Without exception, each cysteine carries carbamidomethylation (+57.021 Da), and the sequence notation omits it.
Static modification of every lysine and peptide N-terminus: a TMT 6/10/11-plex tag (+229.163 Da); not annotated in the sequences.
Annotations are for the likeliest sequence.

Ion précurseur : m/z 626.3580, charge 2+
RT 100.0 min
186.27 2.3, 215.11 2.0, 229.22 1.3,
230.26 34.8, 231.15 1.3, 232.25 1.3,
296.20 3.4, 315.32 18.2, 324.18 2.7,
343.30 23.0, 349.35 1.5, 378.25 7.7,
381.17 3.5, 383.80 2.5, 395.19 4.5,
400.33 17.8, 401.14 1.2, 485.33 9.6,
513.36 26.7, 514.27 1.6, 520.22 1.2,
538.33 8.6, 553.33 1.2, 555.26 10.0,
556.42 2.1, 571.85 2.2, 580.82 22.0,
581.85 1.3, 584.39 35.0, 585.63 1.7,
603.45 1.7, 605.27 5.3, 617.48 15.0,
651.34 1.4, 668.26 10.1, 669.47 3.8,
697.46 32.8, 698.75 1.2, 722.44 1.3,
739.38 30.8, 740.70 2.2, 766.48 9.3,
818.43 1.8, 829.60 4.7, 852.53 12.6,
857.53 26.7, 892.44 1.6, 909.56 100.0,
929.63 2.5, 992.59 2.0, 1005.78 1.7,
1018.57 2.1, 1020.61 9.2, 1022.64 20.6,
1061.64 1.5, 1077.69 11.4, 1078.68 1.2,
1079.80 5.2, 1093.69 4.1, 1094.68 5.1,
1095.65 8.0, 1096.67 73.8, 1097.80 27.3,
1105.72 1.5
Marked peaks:
ion	m/z
y3	395.19
y4	555.26
y5	668.26
y6	739.38
y7	852.53
y8	909.56
b1	343.30
b2	400.33
b3	513.36
b4	584.39
b5	697.46
b6	857.53
b7	1020.61
b8	1077.69
y2-NH3	215.11
y3-NH3	378.25
y4-NH3	538.33
a1	315.32
a3	485.33
a6	829.60
a7	992.59
parent-H2O^2	617.48
b2+i	401.14
b3+i	514.27
b8+i	1078.68
Call: IGIAICYGR [0.99]
PTMs: only the fixed ones
Calculated mass: 1250.7008 Da
Protein match: Beta-alanine synthase (PAPYR_7641, A0ABQ8UCJ0)
Residues: 231-239
Order not shown by the fragments: none

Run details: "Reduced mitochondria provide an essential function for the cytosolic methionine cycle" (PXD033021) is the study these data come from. Sample origin: Paratrimastix pyriformis. Recorded for this sample: material: cells; tmt channels: differential centrifugation subcellular fractions (LOPIT). The digesting enzyme was trypsin. Recorded with CID fragmentation (instrument: Orbitrap Fusion). Fragment m/z values are accurate only to about 0.5.